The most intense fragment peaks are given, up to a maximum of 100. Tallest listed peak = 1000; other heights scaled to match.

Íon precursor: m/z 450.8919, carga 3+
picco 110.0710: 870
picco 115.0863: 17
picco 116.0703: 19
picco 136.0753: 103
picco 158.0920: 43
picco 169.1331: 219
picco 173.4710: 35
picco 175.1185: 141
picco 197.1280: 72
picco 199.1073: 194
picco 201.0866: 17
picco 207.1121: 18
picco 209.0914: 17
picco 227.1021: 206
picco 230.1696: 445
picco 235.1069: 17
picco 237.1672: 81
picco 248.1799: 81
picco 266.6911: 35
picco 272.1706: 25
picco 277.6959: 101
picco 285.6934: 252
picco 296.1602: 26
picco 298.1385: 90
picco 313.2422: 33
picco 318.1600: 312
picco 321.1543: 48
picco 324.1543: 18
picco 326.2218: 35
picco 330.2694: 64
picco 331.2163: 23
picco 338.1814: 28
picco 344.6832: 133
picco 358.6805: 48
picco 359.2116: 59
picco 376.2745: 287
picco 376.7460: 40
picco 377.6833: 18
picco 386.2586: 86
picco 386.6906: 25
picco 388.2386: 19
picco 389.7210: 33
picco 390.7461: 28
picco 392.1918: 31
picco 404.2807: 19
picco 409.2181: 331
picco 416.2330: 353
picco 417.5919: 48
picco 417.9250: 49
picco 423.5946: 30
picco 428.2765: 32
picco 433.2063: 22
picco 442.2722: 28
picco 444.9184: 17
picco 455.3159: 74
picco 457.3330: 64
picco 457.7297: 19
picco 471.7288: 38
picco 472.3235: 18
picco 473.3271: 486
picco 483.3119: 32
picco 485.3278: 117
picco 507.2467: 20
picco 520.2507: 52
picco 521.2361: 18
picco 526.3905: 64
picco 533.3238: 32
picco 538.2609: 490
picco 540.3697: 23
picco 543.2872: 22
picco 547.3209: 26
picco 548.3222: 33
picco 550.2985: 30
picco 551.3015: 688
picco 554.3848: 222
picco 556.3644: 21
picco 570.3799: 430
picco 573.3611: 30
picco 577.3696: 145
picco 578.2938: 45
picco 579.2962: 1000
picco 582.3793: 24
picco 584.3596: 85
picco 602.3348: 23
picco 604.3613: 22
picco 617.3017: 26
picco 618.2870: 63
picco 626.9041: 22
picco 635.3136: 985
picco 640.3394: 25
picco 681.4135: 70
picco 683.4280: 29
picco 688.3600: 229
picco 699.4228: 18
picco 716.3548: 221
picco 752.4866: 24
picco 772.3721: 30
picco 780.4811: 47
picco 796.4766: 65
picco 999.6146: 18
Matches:
#1 [+229.1629]-EGYHPEAYR | high
Chemical formula: C58[13C]4H88N15[15N]O18; Calculated mass: 1349.6567 Da; Precursor mass error: -2.1 ppm; Matched intensity: 63%; Cleavages seen: 8 of 8; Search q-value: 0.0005; Protein: Uncharacterized protein (CTHT_0014990, G0S1V7); Protein's organism: Chaetomium thermophilum; Observed mass: 1349.654 Da
Interpreted peaks:
y(1): 175.1185
y(2): 338.1814
y(3): 409.2181
y(4): 538.2609
y(5): 635.3136
y(5)(2+): 318.1600
y(6): 772.3721
y(6)(2+): 386.6906
b(1): 359.2116
b(2): 416.2330
b(3): 579.2962
b(4): 716.3548
b(4)(2+): 358.6805
b(6)(2+): 471.7288
b(7)(2+): 507.2467
y(1)-17: 158.0920
y(2)-17: 321.1543
y(3)-17: 392.1918
y(4)-18: 520.2507
y(4)-17: 521.2361
y(5)-18: 617.3017
y(5)-17: 618.2870
y(6)-18(2+): 377.6833
a(1): 331.2163
a(2): 388.2386
a(3): 551.3015
a(4): 688.3600
int. PE-28: 199.1073
int. EA: 201.0866
int. AY-28: 207.1121
int. PE-18: 209.0914
int. PE: 227.1021
int. AY: 235.1069
int. PEA: 298.1385
imm H: 110.0710
imm Y: 136.0753
whole tag: 230.1696

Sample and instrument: Sampled organism(s): Thermochaetoides thermophila. Sample details: strain: CGMCC 3.17990; material: mycelium; medium: CCM medium; time: 3 days growth; temperature: 30, 50 and 55 °C mixed in one TMT set; fraction: 5. Cleaved with trypsin. Tandem mass spectra were obtained on Q Exactive Plus by means of HCD fragmentation.